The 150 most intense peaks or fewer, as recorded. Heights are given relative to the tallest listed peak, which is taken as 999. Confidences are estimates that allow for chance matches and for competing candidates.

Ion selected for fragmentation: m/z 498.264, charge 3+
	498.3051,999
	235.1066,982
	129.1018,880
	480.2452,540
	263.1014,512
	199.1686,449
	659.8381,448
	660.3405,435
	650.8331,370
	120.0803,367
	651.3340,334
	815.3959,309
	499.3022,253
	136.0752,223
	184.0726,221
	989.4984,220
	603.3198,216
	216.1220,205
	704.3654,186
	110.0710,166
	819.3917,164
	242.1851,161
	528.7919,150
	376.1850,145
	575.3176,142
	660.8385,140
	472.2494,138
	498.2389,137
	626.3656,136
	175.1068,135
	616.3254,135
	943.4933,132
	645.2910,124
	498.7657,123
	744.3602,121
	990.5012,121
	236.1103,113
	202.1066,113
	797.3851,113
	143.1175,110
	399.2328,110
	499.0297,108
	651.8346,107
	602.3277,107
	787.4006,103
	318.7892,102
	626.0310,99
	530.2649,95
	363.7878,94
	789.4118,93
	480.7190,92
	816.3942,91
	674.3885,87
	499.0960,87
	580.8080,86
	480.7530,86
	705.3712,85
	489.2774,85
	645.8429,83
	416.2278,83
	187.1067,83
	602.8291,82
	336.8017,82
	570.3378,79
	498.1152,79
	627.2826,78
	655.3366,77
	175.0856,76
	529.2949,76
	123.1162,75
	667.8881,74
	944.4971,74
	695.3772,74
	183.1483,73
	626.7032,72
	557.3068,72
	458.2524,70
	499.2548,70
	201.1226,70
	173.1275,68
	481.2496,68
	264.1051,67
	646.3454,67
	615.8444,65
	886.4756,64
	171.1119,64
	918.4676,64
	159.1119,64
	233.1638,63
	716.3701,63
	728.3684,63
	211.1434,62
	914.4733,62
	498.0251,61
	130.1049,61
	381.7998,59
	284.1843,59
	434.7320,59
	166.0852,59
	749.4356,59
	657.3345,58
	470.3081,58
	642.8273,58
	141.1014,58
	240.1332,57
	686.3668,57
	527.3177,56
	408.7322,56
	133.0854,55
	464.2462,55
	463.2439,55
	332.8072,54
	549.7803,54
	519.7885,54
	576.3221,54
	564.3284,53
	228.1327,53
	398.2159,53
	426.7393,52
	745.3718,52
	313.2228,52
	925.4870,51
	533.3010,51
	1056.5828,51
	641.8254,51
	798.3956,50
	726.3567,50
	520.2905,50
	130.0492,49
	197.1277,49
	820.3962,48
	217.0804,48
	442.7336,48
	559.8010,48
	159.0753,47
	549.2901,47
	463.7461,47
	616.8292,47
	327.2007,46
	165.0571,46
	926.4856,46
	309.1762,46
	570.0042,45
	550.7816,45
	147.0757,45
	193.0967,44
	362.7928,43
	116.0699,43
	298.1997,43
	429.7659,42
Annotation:
175.1068: y2 +VG
489.2774: y5 +RAS
603.3198: y6 +N
704.3654: y7 +T
819.3917: y8 +D
918.4676: y9 +V
989.4984: y10 +A
615.8444: y12++ +LK
263.1014: b2 +DF
376.1850: b3 +L
575.3176: b5 +KA
674.3885: b6 +V
789.4118: b7 +D
580.8080: b10++ +TNR
616.3254: b11++ +A
659.8381: b12++ +S
472.2494: y5-NH3
686.3668: y7-H2O
557.3068: b5-H2O
650.8331: b12-H2O++
235.1066: a2
313.2228: internal LKA
120.0803: Imm-F
236.1103: a2 M+1
264.1051: b2 M+1
576.3221: b5 M+1
616.8292: b11++ M+1
651.3340: b12-H2O++ M+1
651.8346: b12-H2O++ M+2
660.3405: b12++ M+1
660.8385: b12++ M+2
705.3712: y7 M+1
820.3962: y8 M+1
990.5012: y10 M+1
Hits:
#1 DFLKAVDTNRASVG | 99%
Modifications: none
Elemental formula: C64H105N19O22
Cleavages seen: 11 of 13
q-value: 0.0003
Protein: Plexin domain-containing protein 2 (PLXDC2, Q6UX71)
Protein positions: 70-83
Organism: Homo sapiens
Neutral mass: 1491.770 Da
Order taken from the database: D1-F2, V13-G14

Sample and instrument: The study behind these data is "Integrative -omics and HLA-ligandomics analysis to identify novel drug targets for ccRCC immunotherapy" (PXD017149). The sample was prepared from Homo sapiens. Sample details: material: tumor tissue; clinical group: clear cell renal cell carcinoma; extract: HLA class II peptides (Tü39 and L243 immunoprecipitation). Proteolytic digestion was not part of the sample preparation. Instrument used: LTQ Orbitrap. Fragmentation used: HCD.